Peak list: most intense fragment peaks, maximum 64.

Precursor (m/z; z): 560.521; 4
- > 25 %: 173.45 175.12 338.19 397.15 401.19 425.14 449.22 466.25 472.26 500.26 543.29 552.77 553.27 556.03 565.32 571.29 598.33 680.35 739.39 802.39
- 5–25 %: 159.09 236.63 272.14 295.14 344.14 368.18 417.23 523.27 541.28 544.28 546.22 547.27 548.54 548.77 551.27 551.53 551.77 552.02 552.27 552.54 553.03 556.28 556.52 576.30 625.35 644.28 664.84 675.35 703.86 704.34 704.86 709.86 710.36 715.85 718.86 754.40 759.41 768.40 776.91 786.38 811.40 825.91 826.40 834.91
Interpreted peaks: 159.09 [W immonium]; 175.12 [y1]; 272.14 [b2]; 338.19 [y2]; 344.14 [y5-NH3++]; 401.19 [b3]; 449.22 [y3-NH3]; 466.25 [y3]; 472.26 [a4]; 500.26 [b4]; 541.28 [b9++]; 556.03 [precursor-H2O++++]; 556.28 [precursor-NH3++++]; 556.52 [precursor-NH3++++ isotope]; 565.32 [y4]; 571.29 [b5]; 675.35 [b12++]; 709.86 [b13-H2O++]; 710.36 [b13-NH3++]; 718.86 [b13++]; 739.39 [b7]; 759.41 [b14-H2O++]; 768.40 [b14++]; 786.38 [y13++]; 825.91 [y14-H2O++]; 826.40 [y14-NH3++]; 834.91 [y14++]
Proposed peptide: DREVAPAWRPNGSVDVQYR + an aluminium ion in place of three protons (+23.958 Da) (site open) (0.90)
Source protein: Major outer membrane protein (HMPREF0397_1003, D5RCR8)
Location: 47-65
Observed mass: 2238.055 Da

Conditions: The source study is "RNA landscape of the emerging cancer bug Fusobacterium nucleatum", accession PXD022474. Organism(s): Fusobacterium nucleatum subsp. nucleatum ATCC 23726. Conditions of this sample: strain: ATCC 23726. Digestion was done with trypsin. How were the spectra acquired? On Orbitrap Fusion, using HCD.